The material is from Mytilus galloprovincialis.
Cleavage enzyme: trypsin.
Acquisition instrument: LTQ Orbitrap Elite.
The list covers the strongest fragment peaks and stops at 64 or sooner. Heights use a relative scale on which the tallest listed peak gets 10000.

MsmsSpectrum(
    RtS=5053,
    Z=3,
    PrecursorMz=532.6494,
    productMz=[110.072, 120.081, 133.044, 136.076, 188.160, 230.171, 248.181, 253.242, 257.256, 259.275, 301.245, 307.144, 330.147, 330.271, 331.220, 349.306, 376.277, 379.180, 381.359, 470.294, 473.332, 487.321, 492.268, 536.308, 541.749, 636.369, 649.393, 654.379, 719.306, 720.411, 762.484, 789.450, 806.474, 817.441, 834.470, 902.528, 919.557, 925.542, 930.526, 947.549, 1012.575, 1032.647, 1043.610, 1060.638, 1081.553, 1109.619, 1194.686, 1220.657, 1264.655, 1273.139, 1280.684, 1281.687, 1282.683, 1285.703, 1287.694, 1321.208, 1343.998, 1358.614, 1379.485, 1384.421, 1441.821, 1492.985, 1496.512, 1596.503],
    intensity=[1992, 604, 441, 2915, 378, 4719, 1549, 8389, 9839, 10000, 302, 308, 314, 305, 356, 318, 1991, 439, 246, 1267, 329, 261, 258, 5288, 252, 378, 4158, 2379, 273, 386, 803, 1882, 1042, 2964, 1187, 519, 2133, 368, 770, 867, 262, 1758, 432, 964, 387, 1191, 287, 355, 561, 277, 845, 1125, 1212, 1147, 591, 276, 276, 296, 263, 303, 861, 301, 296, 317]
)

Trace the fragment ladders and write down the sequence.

For precursor m/z 532.6494 and charge 3+: neutral mass 1594.926 Da.

y series | from C-terminus | start H2O + H+ (19.018):
y1 376.277: +357.259 = K(+229.16)
y2 536.308: +160.031 = C(+57.02)
y3 649.393: +113.085 = L/I
y4 762.484: +113.091 = L/I
y5 925.542: +163.058 = Y
y6 1012.575: +87.033 = S
y7 1109.619: +97.044 = P
Final y -> MH+: 486.31 = maybe R + T, after taking off the terminal +229.16; order not shown

The b ions, taken from the N-terminus, build up from a proton (1.007):
b1 331.220: +330.213 = T with the terminal +229.16
b2 487.321: +156.101 = R
b ion 834.470: +347.149 = unidentified residues
b ion 947.549: +113.079 = L/I
b ion 1060.638: +113.089 = L/I
Remainder from the last b ion to MH+ minus water: 517.29 = maybe C(+57.02) + K(+229.16); order not shown

[+229.1629]-TRPSYILC[+57.0215]K[+229.1629] is the matched peptide, and its calculated mass is 1594.927 Da. The masses do not tell L from I, so that choice is not read from the ladders.

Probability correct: 0.99
Labelled peaks: 376.277 = y1 +K[+229.1629]; 536.308 = y2 +C[+57.0215]; 649.393 = y3 +L; 762.484 = y4 +I; 925.542 = y5 +Y; 1012.575 = y6 +S; 1109.619 = y7 +P; 331.220 = b1 +[+229.1629]-T; 487.321 = b2 +R; 834.470 = b5 +PSY; 947.549 = b6 +I; 1060.638 = b7 +L; 470.294 = b2-NH3; 654.379 = b4-NH3; 817.441 = b5-NH3; 930.526 = b6-NH3; 1043.610 = b7-NH3; 806.474 = a5; 919.557 = a6; 1032.647 = a7; 133.044 = immonium C(cam); 136.076 = immonium Y; 230.171 = intact tag